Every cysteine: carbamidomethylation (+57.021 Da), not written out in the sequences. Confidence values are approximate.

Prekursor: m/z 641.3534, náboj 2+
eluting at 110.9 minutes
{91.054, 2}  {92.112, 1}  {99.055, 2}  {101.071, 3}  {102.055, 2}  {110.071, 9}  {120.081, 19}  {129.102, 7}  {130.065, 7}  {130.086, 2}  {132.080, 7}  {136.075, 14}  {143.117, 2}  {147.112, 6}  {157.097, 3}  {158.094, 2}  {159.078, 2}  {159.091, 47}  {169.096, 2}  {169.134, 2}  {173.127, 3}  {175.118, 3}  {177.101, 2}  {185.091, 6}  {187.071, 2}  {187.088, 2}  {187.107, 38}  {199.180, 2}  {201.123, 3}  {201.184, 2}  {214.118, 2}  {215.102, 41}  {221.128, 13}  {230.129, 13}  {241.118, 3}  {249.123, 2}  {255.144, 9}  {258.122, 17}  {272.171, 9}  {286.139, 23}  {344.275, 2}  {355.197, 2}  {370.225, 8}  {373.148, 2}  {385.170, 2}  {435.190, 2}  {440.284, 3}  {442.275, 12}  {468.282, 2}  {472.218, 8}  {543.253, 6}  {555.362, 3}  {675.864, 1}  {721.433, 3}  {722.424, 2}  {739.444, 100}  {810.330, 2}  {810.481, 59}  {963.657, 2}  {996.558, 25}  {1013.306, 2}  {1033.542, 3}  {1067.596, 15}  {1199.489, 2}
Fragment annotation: int. PS-CO 157.097 | y1-NH3 158.094 | Imm-W 159.091 | int. AP 169.096 | int. SI-CO 173.127 | y1 175.118 | int. PS 185.091 | a2 187.107 | int. SI 201.123 | b2 215.102 | int. AW-CO 230.129 | y2-NH3 255.144 | int. AW 258.122 | y2 272.171 | b3 286.139 | int. PSIG 355.197 | y7^2 370.225 | y4 442.275 | int. PSIGL 468.282 | b4 472.218 | b5 543.253 | y5 555.362 | y7-H2O 721.433 | y7-NH3 722.424 | y7 739.444 | y8 810.481 | y9 996.558 | y10 1067.596
Ranking: {"DVAWAPSIGLPR": 0.99}
Modifications: none
Calculated monoisotopic mass: 1280.6877 Da
Backbone bonds with an ion: 8 of 11
Measured neutral mass: 1280.692 Da

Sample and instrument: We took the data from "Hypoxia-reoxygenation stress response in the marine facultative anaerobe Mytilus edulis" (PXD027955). Sample organism: Mytilus edulis. Experimental condition: material: digestive gland mitochondria; extract: phosphoprotein enrichment; treatment: normoxic control. The proteins underwent trypsin digestion. MS instrument: Q Exactive.